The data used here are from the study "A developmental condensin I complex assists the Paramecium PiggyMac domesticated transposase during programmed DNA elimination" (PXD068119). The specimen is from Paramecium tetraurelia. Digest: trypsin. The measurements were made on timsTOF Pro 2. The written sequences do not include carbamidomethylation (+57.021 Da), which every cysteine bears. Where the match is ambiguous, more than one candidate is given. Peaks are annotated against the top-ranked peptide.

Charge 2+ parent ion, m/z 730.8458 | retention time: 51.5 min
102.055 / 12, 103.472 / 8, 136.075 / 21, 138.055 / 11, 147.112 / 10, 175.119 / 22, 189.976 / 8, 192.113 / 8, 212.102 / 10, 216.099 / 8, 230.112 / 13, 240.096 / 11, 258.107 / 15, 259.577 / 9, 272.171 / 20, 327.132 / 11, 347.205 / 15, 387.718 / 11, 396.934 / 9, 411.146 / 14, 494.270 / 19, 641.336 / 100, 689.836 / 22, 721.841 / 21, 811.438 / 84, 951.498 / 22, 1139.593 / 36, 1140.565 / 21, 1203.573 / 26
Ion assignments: 175.119 is y1, 347.205 is y3, 494.270 is y4, 641.336 is y5, 811.438 is y7, 1203.573 is y11, 258.107 is b2, 951.498 is y9-64, 240.096 is b2-18, 327.132 is b3-18, 230.112 is a2, 721.841 is p-18^2+, 102.055 is imm. E
Match: QESTGM(ox)GIFFATR
Assignment confidence: 0.99
Other possibilities: nothing close
Modifications: oxidation on M6
Molecular formula: C63H97N17O21S
Calculated monoisotopic mass: 1459.6766 Da
Error: +0.3 ppm
Share of listed intensity explained: 62%
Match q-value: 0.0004
Neutral mass: 1459.677 Da
Residues whose order the peaks leave open: Q1-E2, S3-M6, G7-I8, A11-T12